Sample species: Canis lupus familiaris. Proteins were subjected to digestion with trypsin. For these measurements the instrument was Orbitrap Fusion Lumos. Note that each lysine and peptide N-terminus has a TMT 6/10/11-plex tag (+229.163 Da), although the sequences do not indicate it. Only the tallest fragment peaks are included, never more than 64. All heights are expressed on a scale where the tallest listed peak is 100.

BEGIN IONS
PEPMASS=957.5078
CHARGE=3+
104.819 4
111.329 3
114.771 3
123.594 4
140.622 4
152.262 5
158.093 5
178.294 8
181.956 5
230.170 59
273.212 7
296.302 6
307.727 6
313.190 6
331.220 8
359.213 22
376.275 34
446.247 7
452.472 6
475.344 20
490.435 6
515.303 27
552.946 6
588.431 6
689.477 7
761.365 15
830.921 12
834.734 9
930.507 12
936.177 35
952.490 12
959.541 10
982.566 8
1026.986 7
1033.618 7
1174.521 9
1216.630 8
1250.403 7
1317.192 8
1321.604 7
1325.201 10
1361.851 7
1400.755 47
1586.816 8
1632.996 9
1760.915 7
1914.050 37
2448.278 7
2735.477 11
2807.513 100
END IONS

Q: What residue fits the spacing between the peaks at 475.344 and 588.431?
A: Observed difference: 113.087. Matching residue: leucine or isoleucine (L/I). Residue mass: 113.084.

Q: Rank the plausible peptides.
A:
* ESWEM[Oxidation]NSEEKLEQSTIVK, almost certain, 99%

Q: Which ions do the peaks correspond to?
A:
- 230.170: tag ion
- 331.220: a1
- 359.213: b1
- 376.275: y1
- 446.247: b2
- 475.344: y2
- 588.431: y3
- 689.477: y4
- 761.365: b4
- 936.177: precursor-64^3
- 1033.618: y7
- 1174.521: b8-64
- 1632.996: y10

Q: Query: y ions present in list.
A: y1, y2, y3, y4, y7 and y10.

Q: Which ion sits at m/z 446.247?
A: The m/z 446.247 peak is b2, meaning the first 2 residues (ES), charge 1+.

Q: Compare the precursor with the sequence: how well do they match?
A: Using the theoretical m/z of 957.5069, one obtains an error of +1.0 ppm.

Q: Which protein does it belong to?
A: peptidylprolyl isomerase (FKBP4, E2QWF5), residues 257 to 274.